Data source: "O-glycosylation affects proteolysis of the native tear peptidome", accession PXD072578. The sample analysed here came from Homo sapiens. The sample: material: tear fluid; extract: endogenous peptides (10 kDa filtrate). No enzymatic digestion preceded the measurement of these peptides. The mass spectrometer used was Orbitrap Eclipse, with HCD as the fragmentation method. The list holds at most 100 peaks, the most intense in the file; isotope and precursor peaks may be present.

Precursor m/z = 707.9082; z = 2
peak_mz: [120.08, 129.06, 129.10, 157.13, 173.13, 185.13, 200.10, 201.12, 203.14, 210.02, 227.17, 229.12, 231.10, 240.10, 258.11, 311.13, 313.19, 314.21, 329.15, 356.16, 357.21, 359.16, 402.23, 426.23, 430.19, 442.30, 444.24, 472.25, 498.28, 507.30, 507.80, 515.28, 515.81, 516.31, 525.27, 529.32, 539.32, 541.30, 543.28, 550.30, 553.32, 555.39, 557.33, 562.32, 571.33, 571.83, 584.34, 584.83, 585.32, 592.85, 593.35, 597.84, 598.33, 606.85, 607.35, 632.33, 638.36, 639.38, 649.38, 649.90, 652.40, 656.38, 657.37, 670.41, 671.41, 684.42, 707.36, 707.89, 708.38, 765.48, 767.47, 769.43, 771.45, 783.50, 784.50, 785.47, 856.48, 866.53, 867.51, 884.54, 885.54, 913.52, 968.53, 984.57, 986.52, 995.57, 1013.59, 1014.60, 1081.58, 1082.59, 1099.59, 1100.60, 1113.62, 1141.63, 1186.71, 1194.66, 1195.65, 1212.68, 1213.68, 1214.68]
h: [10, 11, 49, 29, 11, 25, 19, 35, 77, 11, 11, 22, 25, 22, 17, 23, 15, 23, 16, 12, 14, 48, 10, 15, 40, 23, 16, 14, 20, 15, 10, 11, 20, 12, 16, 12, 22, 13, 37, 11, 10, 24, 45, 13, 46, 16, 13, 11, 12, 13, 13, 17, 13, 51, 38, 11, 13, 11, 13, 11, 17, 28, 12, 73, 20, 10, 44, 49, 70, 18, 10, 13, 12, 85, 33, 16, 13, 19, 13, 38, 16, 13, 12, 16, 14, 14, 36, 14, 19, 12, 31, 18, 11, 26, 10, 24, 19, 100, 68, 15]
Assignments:
203.14 → y(2) +LA
402.23 → y(4) +QA
632.33 → y(6) +TE
1186.71 → y(11)
229.12 → b(2) +VE
357.21 → b(3) +K
444.24 → b(4) +S
557.33 → b(5) +I
670.41 → b(6) +L
783.50 → b(7) +L
884.54 → b(8) +T
1013.59 → b(9) +E
507.30 → b(9) 2+
1141.63 → b(10) +Q
571.33 → b(10) 2+
1212.68 → b(11) +A
606.85 → b(11) 2+
185.13 → y(2)-H2O
649.38 → y(12)-H2O 2+
426.23 → b(4)-H2O
539.32 → b(5)-H2O
652.40 → b(6)-H2O
765.48 → b(7)-H2O
866.53 → b(8)-H2O
867.51 → b(8)-NH3
995.57 → b(9)-H2O
498.28 → b(9)-H2O 2+
562.32 → b(10)-H2O 2+
1194.66 → b(11)-H2O
597.84 → b(11)-H2O 2+
598.33 → b(11)-NH3 2+
201.12 → a(2)
200.10 → internal QA
227.17 → internal IL
231.10 → internal TE
240.10 → internal EQ-H2O
258.11 → internal EQ
311.13 → internal EQA-H2O
314.21 → internal SIL
329.15 → internal EQA
359.16 → internal TEQ
430.19 → internal TEQA
442.30 → internal KSIL
507.80 → b(9) 2+ M+1
571.83 → b(10) 2+ M+1
607.35 → b(11) 2+ M+1
671.41 → b(6) M+1
784.50 → b(7) M+1
885.54 → b(8) M+1
1014.60 → b(9) M+1
1213.68 → b(11) M+1
1214.68 → b(11) M+2
Best hit: VEKSILLTEQALA
Estimated confidence: 99%
Modified residues: none
Formula: C63H111N15O21
Calculated mass: 1413.8079 Da
Mass error: -4.3 ppm
Explained intensity: 63%
Bonds covered: 10 of 12
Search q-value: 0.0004
Protein: Extracellular glycoprotein lacritin (LACRT, Q9GZZ8)
Location: 88-100
Taxon: Homo sapiens